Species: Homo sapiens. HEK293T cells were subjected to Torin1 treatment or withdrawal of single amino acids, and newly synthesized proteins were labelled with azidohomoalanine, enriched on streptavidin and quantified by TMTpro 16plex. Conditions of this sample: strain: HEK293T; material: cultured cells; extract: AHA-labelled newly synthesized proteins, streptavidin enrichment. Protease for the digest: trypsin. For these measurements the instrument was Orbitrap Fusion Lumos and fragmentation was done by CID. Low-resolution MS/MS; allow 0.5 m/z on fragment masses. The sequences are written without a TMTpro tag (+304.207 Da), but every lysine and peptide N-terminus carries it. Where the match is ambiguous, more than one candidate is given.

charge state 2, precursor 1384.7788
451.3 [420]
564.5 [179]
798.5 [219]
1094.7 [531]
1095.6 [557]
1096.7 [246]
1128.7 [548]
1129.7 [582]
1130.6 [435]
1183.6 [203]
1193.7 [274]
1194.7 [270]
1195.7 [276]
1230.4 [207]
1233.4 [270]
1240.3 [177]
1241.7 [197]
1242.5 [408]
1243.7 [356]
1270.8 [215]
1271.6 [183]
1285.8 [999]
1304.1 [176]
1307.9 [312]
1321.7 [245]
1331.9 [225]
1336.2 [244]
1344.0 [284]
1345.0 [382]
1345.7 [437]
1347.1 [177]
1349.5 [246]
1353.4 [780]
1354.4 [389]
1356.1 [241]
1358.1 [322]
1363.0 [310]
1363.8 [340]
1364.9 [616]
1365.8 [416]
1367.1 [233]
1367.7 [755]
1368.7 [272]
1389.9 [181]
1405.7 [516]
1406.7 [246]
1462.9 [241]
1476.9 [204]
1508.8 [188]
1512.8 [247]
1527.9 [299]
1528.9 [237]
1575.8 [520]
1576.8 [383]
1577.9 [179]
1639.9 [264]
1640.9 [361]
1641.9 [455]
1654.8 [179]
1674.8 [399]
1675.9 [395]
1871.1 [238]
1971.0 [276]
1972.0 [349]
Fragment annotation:
451.3 → y1+ +K
564.5 → y2+ +I
1095.6 → y7+
1194.7 → y8+ +V
1307.9 → y9+ +I
1364.9 → y10+ +G
1527.9 → y11+ +Y
1640.9 → y12+ +I
1971.0 → y16+
798.5 → b5+
1128.7 → b9+
1241.7 → b10+ +I
1096.7 → y7+ isotope
1365.8 → y10+ isotope
1528.9 → y11+ isotope
1641.9 → y12+ isotope
1972.0 → y16+ isotope
Leading candidate: VGSHITGGDIYGIVSEN[+0.9840]SLIK
P(correct): 55%
Alternative assignments: anything else - 45%